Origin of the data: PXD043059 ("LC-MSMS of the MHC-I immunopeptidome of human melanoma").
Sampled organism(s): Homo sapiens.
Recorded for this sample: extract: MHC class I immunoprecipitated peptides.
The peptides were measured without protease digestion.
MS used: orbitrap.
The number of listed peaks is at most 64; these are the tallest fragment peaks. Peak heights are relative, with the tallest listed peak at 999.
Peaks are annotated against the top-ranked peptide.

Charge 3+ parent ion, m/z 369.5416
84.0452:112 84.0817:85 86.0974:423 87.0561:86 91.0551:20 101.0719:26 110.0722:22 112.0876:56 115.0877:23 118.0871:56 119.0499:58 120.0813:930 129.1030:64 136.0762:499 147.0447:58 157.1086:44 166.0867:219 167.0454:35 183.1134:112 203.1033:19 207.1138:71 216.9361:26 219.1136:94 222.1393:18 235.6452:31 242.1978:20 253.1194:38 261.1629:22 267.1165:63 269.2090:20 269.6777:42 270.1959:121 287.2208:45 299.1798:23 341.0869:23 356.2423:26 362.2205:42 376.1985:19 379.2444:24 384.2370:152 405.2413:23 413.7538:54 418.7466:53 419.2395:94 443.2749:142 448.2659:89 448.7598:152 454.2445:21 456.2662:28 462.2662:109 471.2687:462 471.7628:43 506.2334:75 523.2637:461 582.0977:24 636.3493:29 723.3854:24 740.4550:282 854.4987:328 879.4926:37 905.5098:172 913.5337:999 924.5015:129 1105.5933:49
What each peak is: 86.0974 [immonium L/I], 87.0561 [immonium N], 112.0876 [immonium R-NH3], 120.0813 [immonium F], 166.0867 [y1], 242.1978 [a2], 253.1194 [y2], 270.1959 [b2], 356.2423 [a3], 362.2205 [b6-NH3 2+], 384.2370 [b3], 418.7466 [b7-H2O 2+], 419.2395 [b7-NH3 2+], 443.2749 [a4], 454.2445 [b4-NH3], 462.2662 [b8-H2O 2+], 471.2687 [b4], 506.2334 [y4-NH3], 523.2637 [y4], 636.3493 [y5], 723.3854 [y6], 740.4550 [b6], 854.4987 [b7], 924.5015 [b8-NH3]
Suggested sequence: RLNSIRNSF
Estimated probability: 99%
Modified residues: none | Elemental formula: C47H79N17O14 | Calculated mass: 1105.5992 Da | Mass error: +3.4 ppm | Intensity explained: 56% | Cleavages seen: 7 of 8 | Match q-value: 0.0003 | From protein: Serine/threonine-protein kinase BRSK1 (BRSK1, Q8TDC3) | Order not shown by the fragments: R1-L2